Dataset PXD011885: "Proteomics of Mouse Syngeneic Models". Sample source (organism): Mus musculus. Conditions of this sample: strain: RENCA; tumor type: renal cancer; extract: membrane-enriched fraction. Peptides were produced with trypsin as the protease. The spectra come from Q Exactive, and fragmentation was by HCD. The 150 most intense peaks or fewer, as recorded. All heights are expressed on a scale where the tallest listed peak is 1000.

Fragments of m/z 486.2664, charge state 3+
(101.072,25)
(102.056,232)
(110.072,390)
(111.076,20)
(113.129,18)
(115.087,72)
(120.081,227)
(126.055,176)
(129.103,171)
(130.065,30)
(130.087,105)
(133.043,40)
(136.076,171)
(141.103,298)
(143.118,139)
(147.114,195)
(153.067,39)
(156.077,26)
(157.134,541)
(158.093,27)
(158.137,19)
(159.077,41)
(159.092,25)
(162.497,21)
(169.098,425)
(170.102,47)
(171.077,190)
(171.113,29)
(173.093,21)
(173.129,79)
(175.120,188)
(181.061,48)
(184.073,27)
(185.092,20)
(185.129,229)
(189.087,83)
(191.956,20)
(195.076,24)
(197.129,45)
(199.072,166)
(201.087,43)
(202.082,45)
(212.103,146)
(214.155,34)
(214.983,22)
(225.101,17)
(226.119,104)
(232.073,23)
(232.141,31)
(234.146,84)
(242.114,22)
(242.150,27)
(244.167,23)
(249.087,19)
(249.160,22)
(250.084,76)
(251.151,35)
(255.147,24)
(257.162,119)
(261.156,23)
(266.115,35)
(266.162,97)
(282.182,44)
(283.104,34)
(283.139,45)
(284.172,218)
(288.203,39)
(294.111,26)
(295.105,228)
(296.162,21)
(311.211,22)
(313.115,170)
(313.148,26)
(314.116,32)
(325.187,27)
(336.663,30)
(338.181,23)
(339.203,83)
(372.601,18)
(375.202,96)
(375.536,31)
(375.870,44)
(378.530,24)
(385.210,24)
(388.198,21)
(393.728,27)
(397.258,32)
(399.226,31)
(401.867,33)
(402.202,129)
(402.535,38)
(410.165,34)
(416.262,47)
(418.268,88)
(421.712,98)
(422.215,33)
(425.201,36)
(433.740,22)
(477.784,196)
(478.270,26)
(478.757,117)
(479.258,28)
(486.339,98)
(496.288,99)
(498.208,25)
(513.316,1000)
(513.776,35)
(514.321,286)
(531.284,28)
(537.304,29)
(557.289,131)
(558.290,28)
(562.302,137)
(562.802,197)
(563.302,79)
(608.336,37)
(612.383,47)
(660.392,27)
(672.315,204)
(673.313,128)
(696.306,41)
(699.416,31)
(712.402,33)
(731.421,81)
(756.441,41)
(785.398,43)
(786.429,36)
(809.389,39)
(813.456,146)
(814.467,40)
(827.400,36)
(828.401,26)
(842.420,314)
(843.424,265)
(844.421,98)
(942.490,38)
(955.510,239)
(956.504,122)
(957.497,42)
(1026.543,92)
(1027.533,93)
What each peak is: 175.120 (y1), 288.203 (y2), 416.262 (y3), 513.316 (y4), 257.162 (y4²⁺), 612.383 (y5), 699.416 (y6), 756.441 (y7), 813.456 (y8), 942.490 (y9), 185.129 (b2), 158.093 (y1-NH3), 496.288 (y4-NH3), 325.187 (b4-H2O), 827.400 (b10-H2O), 157.134 (a2), 184.073 (int(GGS-H2O)), 202.082 (int(GGS)), 339.203 (int(PQI)), 101.072 (Imm-Q), 102.056 (Imm-E), 158.137 (a2 M+1), 514.321 (y4 M+1), 828.401 (b10-H2O M+1)
Proposed peptide: AIASATEGGSVPQIR - 0.99
Modified residues: none; Formula: C61H105N19O22; Calculated monoisotopic mass: 1455.7682 Da; Intensity explained: 27%; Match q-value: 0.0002; Precursor neutral mass: 1455.777 Da